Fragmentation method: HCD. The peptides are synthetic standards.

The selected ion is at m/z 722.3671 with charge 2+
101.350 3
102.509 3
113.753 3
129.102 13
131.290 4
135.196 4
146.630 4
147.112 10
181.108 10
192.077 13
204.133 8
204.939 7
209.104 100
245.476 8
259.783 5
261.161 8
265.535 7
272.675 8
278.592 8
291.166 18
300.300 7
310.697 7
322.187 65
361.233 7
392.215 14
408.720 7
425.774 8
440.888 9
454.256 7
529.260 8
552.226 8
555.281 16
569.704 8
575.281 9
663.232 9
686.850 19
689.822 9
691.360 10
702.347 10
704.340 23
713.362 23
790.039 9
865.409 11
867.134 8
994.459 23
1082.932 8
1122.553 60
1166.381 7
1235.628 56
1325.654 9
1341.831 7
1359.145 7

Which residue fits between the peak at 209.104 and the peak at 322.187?
Gap: 113.083 | Match: leucine or isoleucine (L/I) | Residue mass: 113.084

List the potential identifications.
* AHIKEYFYTSGK, probability 99%

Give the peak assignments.
129.102 -> y1-H2O; 147.112 -> y1; 181.108 -> a2; 204.133 -> y2; 209.104 -> b2; 291.166 -> y3; 322.187 -> b3; 392.215 -> y4; 555.281 -> y5; 686.850 -> y11++; 702.347 -> y6; 713.362 -> prec-H2O++; 865.409 -> y7; 994.459 -> y8; 1122.553 -> y9; 1235.628 -> y10

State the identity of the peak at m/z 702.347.
Peak m/z 702.347 -> y6: the last 6 residues (FYTSGK), charge 1+.

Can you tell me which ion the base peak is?
The ion observed at m/z 209.104 is b2. It represents the first 2 residues (AH), charge 1+.

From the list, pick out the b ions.
b2 and b3.

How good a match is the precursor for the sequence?
Taking 722.3670 as the calculated m/z, the error equals +0.2 ppm.